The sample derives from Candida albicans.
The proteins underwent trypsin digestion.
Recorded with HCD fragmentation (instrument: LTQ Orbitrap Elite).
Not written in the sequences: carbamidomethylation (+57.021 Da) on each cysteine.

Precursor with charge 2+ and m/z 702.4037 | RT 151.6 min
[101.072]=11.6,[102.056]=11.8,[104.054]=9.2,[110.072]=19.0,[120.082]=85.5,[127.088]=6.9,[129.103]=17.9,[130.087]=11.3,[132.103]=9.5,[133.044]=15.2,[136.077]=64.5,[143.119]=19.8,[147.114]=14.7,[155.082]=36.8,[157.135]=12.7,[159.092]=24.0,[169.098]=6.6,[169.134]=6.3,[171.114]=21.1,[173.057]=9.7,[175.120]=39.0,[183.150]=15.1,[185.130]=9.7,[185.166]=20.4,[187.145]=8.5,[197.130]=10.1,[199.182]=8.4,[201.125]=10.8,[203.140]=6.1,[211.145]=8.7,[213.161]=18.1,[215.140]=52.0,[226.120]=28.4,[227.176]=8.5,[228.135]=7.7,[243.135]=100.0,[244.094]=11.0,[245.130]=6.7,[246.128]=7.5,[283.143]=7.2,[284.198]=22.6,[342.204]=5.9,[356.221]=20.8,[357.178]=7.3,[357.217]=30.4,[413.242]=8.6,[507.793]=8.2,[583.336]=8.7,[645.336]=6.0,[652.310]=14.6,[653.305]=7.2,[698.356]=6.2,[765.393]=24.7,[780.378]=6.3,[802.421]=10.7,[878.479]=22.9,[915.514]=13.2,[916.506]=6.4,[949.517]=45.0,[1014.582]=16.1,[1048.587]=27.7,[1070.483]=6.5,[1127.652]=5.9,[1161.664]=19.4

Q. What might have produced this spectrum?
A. IEIVALINTFDR, 99%

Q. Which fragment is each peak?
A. 102.056 = E immonium, 120.082 = F immonium, 175.120 = y1, 215.140 = a2, 243.135 = b2, 284.198 = int. IVA, 342.204 = int. EIV, 356.221 = b3, 413.242 = int. EIVA, 652.310 = y5, 765.393 = y6, 878.479 = y7, 949.517 = y8, 1048.587 = y9, 1161.664 = y10

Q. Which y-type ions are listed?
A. y1, y5, y6, y7, y8, y9 and y10.

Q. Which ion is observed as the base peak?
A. The signal at m/z 243.135 is annotated b2: the first 2 residues (IE), charge 1+.